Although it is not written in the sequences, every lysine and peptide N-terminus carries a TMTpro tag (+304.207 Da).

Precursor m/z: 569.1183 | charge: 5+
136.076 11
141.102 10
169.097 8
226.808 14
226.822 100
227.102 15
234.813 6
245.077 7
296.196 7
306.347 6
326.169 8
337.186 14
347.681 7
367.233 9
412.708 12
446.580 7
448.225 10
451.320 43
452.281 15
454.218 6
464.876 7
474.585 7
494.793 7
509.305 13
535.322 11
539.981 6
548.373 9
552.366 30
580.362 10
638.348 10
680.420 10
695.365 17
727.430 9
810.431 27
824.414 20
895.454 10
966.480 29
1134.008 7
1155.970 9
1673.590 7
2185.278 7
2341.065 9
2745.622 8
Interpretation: FGQ(+0.98)GEAAPVVAPAPAPAPEVQTK (high, 90%)
PTMs: deamidation on Q3
Chemical formula: C117[13C]14H207N27[15N]4O38
Mass error: -0.6 ppm
Matched intensity: 43%
Cleavages seen: 10 of 22
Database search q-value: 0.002
Observed mass: 2840.555 Da
Annotation: y1 = 451.320; y2 = 552.366; y3 = 680.420; b1 = 452.281; b2 = 509.305; b3 = 638.348; b4 = 695.365; b5 = 824.414; b6 = 895.454; b7 = 966.480; y6-NH3++ = 494.793; int. PVV = 296.196; int. PEV = 326.169; int. APAP = 337.186; int. APVV = 367.233; int. PVVAPA = 535.322

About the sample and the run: enzyme=trypsin. Instrument for these spectra: Orbitrap Fusion Lumos.